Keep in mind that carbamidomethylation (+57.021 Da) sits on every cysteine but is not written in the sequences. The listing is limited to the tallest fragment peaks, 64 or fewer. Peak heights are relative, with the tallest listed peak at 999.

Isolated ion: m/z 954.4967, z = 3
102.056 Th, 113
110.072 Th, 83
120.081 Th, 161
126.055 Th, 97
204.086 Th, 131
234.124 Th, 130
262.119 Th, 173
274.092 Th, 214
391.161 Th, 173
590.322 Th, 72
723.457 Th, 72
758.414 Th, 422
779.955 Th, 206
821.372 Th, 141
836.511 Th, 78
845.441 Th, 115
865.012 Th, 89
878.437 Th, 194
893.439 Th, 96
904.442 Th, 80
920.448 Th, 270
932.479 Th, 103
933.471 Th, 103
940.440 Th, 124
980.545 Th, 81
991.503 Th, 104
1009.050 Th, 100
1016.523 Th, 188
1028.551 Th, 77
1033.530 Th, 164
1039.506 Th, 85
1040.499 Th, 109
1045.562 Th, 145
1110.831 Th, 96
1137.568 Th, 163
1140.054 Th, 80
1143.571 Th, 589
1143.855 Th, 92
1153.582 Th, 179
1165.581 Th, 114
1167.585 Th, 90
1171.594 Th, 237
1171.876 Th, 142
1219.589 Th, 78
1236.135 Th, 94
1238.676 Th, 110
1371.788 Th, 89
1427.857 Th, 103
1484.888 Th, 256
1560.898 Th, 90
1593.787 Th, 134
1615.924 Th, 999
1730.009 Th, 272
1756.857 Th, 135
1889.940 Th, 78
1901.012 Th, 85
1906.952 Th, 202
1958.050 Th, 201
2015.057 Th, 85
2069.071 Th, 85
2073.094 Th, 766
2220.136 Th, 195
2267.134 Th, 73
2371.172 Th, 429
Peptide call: PNFNGNTLDNDIM[Oxidation]LIKLSSPATLNSR (0.60)
Precursor neutral mass: 2860.468 Da
Peak identities:
ion	m/z
imm. F	120.081
y5+	590.322
y7+	758.414
y8+	845.441
y9+	932.479
y10+	1045.562

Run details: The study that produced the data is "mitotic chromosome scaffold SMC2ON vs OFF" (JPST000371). Sample species: Gallus gallus. Recorded for this sample: material: mitotic chromosome scaffold; silac mix: SMC2 on versus SMC2 off. enzyme=trypsin. For these measurements the instrument was LTQ Orbitrap Velos.